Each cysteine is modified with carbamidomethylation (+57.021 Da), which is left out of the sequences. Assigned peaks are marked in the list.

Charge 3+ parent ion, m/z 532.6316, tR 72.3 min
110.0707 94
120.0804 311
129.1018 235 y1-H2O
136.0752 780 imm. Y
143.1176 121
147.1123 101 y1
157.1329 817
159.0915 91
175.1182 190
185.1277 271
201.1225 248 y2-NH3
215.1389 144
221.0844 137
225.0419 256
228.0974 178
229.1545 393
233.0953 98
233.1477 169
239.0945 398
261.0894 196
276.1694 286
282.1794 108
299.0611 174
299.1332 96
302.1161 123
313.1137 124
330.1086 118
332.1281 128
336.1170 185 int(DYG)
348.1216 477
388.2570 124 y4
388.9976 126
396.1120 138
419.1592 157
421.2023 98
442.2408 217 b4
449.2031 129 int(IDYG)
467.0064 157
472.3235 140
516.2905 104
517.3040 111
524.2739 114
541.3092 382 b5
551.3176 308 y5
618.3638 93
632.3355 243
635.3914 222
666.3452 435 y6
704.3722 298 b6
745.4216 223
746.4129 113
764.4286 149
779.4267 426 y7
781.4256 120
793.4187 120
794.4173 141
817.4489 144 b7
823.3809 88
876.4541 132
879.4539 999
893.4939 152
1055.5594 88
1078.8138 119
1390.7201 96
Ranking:
* KANQVYIIDYGLAK (99%)
Molecular formula: C74H118N18O21; Theoretical neutral mass: 1594.8719 Da; Mass error: +0.7 ppm; Intensity explained: 29%; Bonds covered: 8 of 13; Neutral mass: 1594.873 Da

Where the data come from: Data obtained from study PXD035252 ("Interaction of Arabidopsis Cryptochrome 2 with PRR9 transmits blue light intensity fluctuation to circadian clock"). The sample is from Arabidopsis thaliana. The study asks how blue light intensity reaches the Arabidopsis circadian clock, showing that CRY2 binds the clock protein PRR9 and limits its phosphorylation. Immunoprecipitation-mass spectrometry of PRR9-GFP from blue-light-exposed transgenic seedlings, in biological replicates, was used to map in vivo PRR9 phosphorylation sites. Sample conditions: genotype: PRR9:PRR9-GFP transgenic; material: seedlings; treatment: blue light 40 µmol m-2 s-1; time: 5 h blue light from ZT0 (ZT5); medium: MS medium with 3% sucrose; extract: GFP-Trap immunoprecipitation of PRR9-GFP, on-bead trypsin digest. Peptides were generated by digestion with trypsin. MS instrument: Orbitrap Fusion Lumos | fragmentation: HCD.